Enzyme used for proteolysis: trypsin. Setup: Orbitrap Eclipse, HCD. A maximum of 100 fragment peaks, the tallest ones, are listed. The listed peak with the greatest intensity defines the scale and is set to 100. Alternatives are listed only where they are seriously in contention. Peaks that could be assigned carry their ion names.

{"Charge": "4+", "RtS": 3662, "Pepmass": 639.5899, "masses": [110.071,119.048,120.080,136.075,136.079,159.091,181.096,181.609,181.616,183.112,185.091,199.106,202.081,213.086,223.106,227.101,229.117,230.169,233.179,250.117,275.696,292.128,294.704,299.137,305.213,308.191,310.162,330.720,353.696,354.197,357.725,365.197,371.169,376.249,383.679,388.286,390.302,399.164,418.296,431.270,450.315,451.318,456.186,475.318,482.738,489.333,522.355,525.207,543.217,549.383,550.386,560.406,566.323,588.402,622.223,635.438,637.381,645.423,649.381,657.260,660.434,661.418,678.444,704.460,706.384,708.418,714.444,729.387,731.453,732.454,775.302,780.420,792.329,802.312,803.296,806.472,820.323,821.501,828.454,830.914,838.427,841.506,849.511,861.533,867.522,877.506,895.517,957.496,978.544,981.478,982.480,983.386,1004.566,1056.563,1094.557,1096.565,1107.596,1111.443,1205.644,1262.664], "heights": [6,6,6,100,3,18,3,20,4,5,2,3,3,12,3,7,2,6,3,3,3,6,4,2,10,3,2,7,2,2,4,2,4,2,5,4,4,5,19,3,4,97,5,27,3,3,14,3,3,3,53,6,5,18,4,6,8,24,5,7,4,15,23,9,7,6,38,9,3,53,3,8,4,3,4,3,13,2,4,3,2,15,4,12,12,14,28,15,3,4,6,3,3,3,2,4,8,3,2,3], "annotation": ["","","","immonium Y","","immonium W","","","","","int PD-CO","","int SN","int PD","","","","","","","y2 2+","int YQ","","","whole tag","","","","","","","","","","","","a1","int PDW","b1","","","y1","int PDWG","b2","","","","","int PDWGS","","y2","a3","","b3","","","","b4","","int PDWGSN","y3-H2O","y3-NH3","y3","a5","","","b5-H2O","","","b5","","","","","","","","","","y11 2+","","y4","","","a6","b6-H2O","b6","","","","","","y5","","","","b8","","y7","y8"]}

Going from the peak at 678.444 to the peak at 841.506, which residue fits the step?
For a gap of 163.062, the match is tyrosine (Y), with residue mass 163.063.

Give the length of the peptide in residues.
17 amino acid residues.

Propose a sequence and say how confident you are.
[TMTpro]-LGLGSYPDWGSNYYQVK[TMTpro], 99%